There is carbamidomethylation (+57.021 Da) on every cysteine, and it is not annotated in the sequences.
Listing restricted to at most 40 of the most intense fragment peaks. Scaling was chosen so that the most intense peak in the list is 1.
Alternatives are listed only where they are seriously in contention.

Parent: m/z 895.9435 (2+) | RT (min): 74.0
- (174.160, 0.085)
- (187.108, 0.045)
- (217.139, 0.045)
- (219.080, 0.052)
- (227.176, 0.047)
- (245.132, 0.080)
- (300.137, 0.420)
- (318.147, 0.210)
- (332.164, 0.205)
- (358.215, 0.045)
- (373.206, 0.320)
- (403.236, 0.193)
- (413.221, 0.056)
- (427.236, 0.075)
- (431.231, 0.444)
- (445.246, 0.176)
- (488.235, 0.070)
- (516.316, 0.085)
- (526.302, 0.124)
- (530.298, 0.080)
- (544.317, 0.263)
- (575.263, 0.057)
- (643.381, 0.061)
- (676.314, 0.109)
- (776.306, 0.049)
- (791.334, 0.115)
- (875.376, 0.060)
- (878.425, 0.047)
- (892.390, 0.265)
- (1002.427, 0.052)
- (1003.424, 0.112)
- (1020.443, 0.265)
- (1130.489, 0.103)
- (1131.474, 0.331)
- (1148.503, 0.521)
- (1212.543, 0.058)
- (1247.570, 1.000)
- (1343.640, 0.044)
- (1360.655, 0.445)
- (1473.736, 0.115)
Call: VSMLIVQQTDTSDPEK - 99%
Formula: C75H127N19O29S | Error: -2.4 ppm | Matched intensity: 93% | Backbone bonds with an ion: 12 of 15 | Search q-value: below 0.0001 | Residues the ladder does not order: V1-S2, P14-K16
Annotated peaks: y11 = 1247.570, y10 = 1148.503, y12 = 1360.655, b4 = 431.231, b3-H2O = 300.137, y10-NH3 = 1131.474, y3 = 373.206, y8 = 892.390, y9 = 1020.443, b5 = 544.317, b3 = 318.147, internal SML = 332.164, a4 = 403.236, internal SMLI = 445.246, b5-H2O = 526.302, y7 = 791.334, y13 = 1473.736, y9-NH3 = 1003.424, y6 = 676.314, y10-H2O = 1130.489, a5 = 516.316, internal ML = 245.132, y4 = 488.235, b6 = 643.381, y5 = 575.263, b4-H2O = 413.221, y9-H2O = 1002.427, internal SM = 219.080, internal LI = 227.176, internal MLI = 358.215, b2 = 187.108, y12-NH3 = 1343.640

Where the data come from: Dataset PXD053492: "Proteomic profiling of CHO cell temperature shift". Sample species: Cricetulus griseus. The peptides result from digestion with trypsin. Instrument and fragmentation method: Orbitrap Eclipse, HCD.